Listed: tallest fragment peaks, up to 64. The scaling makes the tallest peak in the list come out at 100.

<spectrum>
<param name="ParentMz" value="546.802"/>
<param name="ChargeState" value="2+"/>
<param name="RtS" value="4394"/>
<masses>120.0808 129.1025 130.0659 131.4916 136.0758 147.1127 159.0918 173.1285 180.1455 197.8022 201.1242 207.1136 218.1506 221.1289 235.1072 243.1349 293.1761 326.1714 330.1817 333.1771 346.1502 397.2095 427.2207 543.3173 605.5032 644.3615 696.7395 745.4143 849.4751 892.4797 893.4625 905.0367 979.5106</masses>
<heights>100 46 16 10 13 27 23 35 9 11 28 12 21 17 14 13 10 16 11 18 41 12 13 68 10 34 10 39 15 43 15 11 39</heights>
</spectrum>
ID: LSFTTPIDAK
ID confidence: confident, 99%
Share of listed intensity explained: 72%
Cleavages seen: 8 of 9
Protein: Vitellogenin (RvY_01073-1, A0A1D1UL42)
Taxon: Ramazzottius varieornatus
Residues whose order the peaks leave open: P6-I7
Peak identities: y_1 = 147.1127 | y_2 = 218.1506 | y_3 = 333.1771 | y_5 = 543.3173 | y_6 = 644.3615 | y_7 = 745.4143 | y_8 = 892.4797 | y_9 = 979.5106 | b_2 = 201.1242 | y_1-H2O = 129.1025 | b_3-H2O = 330.1817 | a_2 = 173.1285 | int. SF-CO = 207.1136 | int. SF = 235.1072 | int. PID = 326.1714 | int. PIDA = 397.2095 | int. TPID = 427.2207 | imm(F) = 120.0808

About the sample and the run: The study covers Ramazzottius varieornatus and Hypsibius exemplaris. Experimental condition: material: storage cells; treatment: starved 48 h. Protease used: trypsin. The measurements used Orbitrap Exploris 480 as the mass spectrometer and HCD for fragmentation.